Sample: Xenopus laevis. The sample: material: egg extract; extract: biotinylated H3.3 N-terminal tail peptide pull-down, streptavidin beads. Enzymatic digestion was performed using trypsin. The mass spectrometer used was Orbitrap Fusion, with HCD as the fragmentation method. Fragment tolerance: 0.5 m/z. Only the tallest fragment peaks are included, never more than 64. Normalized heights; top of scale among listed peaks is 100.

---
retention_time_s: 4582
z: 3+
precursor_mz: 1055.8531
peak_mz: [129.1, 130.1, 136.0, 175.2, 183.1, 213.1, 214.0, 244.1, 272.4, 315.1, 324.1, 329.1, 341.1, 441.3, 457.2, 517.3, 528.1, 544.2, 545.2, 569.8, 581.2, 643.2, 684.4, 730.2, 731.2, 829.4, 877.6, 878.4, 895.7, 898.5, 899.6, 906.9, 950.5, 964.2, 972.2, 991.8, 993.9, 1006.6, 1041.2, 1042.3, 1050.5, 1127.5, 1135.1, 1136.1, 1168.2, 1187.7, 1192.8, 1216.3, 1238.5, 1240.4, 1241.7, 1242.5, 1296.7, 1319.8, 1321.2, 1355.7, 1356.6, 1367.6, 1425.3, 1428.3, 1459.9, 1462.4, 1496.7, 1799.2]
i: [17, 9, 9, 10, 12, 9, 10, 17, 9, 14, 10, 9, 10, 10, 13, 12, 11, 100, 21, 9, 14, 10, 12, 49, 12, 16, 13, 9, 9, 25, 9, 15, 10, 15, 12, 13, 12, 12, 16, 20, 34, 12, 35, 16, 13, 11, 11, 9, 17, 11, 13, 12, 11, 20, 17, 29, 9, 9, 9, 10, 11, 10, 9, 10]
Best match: KDNVAGVTLPVFEHYQEGGDSYELTGLAR
Match confidence: 90%
Modifications: none
Matched intensity: 18%
Backbone bonds with an ion: 8 of 28
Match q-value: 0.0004
Measured neutral mass: 3164.537 Da
Order taken from the database: K1-D2, N3-V4, G6-V7, T8-Q16, G18-L24, T25-A28
Peak labels:
136.0  imm Y
175.2  y1
244.1  b2
341.1  b3-NH3 or y3-H2O
457.2  b4
517.3  y5
684.4  b7
898.5  b9 or y16²⁺
1238.5  y12
1241.7  b12 or y22²⁺
1319.8  y24²⁺
1367.6  y13
1496.7  b28²⁺